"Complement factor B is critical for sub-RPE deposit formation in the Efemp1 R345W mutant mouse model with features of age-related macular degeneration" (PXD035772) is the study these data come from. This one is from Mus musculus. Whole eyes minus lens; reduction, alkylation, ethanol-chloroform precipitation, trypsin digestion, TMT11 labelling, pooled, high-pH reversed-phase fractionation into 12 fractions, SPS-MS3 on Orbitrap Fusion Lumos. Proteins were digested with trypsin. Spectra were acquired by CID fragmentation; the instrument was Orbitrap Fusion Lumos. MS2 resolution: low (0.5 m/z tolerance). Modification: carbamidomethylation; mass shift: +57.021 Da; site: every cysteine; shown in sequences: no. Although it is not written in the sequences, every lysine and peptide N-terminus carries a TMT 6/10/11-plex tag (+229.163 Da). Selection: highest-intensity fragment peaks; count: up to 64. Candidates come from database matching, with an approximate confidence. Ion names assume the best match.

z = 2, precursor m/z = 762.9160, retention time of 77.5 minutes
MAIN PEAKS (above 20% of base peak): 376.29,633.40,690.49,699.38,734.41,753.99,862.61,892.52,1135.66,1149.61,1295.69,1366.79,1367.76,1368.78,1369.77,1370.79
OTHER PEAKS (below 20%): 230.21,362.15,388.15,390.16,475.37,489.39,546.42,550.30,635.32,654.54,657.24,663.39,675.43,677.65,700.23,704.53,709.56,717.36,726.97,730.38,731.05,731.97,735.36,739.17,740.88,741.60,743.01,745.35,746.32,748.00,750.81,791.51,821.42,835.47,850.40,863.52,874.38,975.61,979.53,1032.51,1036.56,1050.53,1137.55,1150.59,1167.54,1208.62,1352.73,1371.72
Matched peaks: 1149.61 (b9), 753.99 (p-H2O++), 633.40 (y4), 376.29 (y1), 1135.66 (y9), 862.61 (y7), 734.41 (b4), 892.52 (b6), 791.51 (y6), 663.39 (b3), 979.53 (b7), 704.53 (y5), 975.61 (y8), 1050.53 (b8), 550.30 (b2), 821.42 (b5), 546.42 (y3), 475.37 (y2), 1032.51 (b8-H2O), 717.36 (b4-NH3), 390.16 (b1), 635.32 (a3), 874.38 (b6-H2O), 735.36 (b4 13C), 362.15 (a1), 863.52 (y7 13C), 1150.59 (b9 13C)
Call: CCLASASAVK (confident)
Calculated monoisotopic mass: 1523.8206 Da | Precursor error: -2.0 ppm | Backbone bonds with an ion: 9 of 9 | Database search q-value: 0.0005 | Protein: Threonine synthase-like 2 (Thnsl2, Q80W22) | Organism: Mus musculus | Residues whose order the peaks leave open: none